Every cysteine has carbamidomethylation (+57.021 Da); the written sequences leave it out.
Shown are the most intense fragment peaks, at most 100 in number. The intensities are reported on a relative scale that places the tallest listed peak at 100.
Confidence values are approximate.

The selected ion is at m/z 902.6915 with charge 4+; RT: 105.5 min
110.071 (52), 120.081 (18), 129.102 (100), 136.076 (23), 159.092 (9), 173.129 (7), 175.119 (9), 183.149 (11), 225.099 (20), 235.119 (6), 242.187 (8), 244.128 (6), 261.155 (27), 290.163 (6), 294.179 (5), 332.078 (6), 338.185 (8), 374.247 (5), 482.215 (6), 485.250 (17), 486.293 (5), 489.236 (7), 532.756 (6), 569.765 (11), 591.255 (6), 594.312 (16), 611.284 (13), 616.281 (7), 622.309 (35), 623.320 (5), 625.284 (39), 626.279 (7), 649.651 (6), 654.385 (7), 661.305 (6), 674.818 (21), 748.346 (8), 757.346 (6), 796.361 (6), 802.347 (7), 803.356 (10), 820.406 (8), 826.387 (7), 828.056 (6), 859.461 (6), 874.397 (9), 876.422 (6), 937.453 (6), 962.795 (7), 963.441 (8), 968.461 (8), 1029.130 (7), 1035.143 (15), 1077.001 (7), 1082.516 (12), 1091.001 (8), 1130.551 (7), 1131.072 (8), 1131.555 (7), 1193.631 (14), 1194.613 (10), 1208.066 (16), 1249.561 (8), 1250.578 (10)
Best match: HSLFHPEDTGQVFQVSHSFPHPLYDMSLLKN, 0.90
Theoretical neutral mass: 3606.7354 Da; Error: +0.4 ppm; Source protein: Prostate-specific antigen (KLK3, P07288); Residues: 78-108; Neutral mass: 3606.737 Da
Fragment ions: 110.071 = imm(H); 120.081 = imm(F); 136.076 = imm(Y); 225.099 = b2; 235.119 = HP internal; 242.187 = LK internal; 244.128 = y2-NH3; 261.155 = y2; 338.185 = b3; 374.247 = y3; 482.215 = b8(2+); 485.250 = b4; 489.236 = PLYD internal; 594.312 = a5; 616.281 = b11-H2O(2+); 622.309 = b5; 625.284 = b11(2+); 649.651 = b17(3+); 674.818 = b12(2+); 748.346 = b13(2+); 963.441 = b8; 968.461 = b25(3+); 1082.516 = b19-NH3(2+); 1091.001 = b19(2+); 1130.551 = y19(2+); 1193.631 = y10; 1208.066 = b21(2+); 1249.561 = b11

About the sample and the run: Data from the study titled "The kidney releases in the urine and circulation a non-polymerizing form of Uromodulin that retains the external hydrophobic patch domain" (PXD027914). This one is from Homo sapiens. Experimental condition: material: urine; method: Orbitrap Exploris 480, FAIMS 3 compensation voltages, 180 min gradient. Digestion of the proteins employed trypsin. Dissociation method: HCD.